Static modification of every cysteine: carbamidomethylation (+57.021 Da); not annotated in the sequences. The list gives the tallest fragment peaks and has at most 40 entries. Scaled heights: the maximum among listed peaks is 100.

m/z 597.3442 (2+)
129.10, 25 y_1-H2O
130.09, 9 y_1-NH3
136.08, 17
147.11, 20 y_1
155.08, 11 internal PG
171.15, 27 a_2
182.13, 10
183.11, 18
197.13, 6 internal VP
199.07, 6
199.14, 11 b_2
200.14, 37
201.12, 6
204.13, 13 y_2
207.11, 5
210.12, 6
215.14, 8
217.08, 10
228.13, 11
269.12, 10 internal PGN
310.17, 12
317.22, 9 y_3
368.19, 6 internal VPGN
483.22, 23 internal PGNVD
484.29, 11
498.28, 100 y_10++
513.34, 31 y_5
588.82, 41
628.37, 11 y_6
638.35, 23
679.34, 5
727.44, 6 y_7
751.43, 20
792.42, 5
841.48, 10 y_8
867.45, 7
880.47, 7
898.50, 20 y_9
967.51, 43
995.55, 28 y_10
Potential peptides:
- VVPGNVDPVLGK [very strong, 99%]
PTMs: none; Chemical formula: C54H92N14O16; Calculated mass: 1192.6816 Da; Cleavages seen: 9 of 11; Neutral mass: 1192.674 Da
Probable second peptide in the scan: QVSELSQLYK (2+), giving b_2 228.13, y_2 310.17, y_5 638.35, y_6 751.43, y_7 880.47, y_8 967.51

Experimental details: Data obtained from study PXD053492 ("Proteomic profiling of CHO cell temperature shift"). The sample analysed here came from Cricetulus griseus. Recorded for this sample: strain: CHO-K1 (monoclonal antibody producing); material: cells; medium: SFM-II; treatment: 37 °C (no shift). The protease used was trypsin. Instrument: Orbitrap Eclipse; fragmentation: HCD.